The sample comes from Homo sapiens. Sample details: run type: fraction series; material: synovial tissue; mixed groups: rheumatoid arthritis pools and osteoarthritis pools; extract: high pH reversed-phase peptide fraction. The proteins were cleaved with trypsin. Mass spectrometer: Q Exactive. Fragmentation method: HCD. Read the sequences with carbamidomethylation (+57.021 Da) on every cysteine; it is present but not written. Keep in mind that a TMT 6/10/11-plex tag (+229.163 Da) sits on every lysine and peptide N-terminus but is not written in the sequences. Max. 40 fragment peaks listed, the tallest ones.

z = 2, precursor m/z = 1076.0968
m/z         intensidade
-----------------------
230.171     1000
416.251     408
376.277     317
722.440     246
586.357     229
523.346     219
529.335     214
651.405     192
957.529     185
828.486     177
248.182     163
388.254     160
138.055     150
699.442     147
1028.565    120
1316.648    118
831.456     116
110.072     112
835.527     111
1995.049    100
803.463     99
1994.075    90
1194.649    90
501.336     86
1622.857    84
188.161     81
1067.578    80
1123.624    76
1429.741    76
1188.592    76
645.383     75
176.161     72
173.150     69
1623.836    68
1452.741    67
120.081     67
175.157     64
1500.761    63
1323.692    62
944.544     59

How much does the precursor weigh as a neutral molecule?
By the relation M = (m/z − 1.00728) × 2, M is 2150.179 Da.

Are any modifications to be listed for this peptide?
Nope.

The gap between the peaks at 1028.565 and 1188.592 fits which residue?
A gap of 160.027 fits cysteine (C) with carbamidomethylation, residue mass 160.031.

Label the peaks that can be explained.
230.171 [tag ion], 416.251 [b1], 376.277 [y1], 722.440 [y4], 586.357 [b3], 523.346 [y2], 529.335 [b2], 651.405 [y3], 957.529 [b6], 828.486 [b5], 388.254 [a1], 699.442 [b4], 1028.565 [b7], 1316.648 [b9], 835.527 [y5], 1194.649 [y8], 501.336 [a2], 1622.857 [y12], 1067.578 [p-NH3++], 1123.624 [y7], 1429.741 [b10], 1188.592 [b8], 1452.741 [y10], 120.081 [imm F], 1323.692 [y9]

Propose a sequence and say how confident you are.
WLGLEEACQLAQFK [0.90]

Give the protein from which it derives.
Bis(5'-nucleosyl)-tetraphosphatase [asymmetrical] (NUDT2, P50583), residues 116 to 129.

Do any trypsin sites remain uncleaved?
None.